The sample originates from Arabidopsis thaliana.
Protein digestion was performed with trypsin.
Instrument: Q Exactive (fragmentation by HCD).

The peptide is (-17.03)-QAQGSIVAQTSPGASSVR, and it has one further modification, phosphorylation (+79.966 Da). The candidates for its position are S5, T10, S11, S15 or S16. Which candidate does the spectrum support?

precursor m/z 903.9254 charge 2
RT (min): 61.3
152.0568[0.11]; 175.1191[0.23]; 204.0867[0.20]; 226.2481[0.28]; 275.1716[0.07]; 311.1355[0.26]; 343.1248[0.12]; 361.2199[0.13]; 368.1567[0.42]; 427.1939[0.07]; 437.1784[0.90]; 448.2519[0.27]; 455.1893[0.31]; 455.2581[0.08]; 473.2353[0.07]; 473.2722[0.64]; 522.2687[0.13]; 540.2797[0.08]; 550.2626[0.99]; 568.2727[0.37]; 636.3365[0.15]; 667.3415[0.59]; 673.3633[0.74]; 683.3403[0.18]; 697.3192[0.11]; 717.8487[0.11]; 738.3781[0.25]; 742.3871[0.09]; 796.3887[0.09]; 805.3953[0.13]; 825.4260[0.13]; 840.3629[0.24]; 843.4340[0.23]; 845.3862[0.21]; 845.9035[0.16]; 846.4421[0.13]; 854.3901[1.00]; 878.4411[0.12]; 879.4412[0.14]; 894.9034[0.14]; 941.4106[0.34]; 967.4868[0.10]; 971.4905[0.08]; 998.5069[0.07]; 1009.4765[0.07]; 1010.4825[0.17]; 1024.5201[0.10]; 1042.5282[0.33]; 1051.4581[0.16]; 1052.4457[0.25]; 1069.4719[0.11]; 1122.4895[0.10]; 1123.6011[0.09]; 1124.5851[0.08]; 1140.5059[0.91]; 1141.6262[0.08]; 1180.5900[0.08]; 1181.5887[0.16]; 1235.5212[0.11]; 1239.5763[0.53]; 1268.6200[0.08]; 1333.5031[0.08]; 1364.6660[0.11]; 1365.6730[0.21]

With the modification on S11 there is a fit to y8 at 840.3629 and b10 at 967.4868; with it on T10 there is not. Putting the modification on S11 matches y4 at 448.2519 and y7 at 673.3633; putting it on S15 does not. On the basis of y3 at 361.2199, y4 at 448.2519 and y7 at 673.3633, the site that fits is S11, not S16. The modification sits at S11, so the peptide is (-17.03)-QAQGSIVAQTS(+79.97)PGASSVR.

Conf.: 0.99
Peak labels: [(175.12, "y1"), (311.14, "b3"), (361.22, "y3"), (368.16, "b4"), (427.19, "a5"), (437.18, "b5-H2O"), (448.25, "y4"), (455.19, "b5"), (540.28, "a6"), (550.26, "b6-H2O"), (568.27, "b6"), (667.34, "b7"), (673.36, "y7"), (738.38, "b8"), (742.39, "y8-H3PO4"), (840.36, "y8"), (843.43, "y9-H3PO4"), (941.41, "y9"), (967.49, "b10"), (971.49, "y10-H3PO4"), (1042.53, "y11-H3PO4"), (1051.46, "y10-H2O"), (1052.45, "y10-NH3"), (1069.47, "y10"), (1122.49, "y11-H2O"), (1140.51, "y11"), (1239.58, "y12")]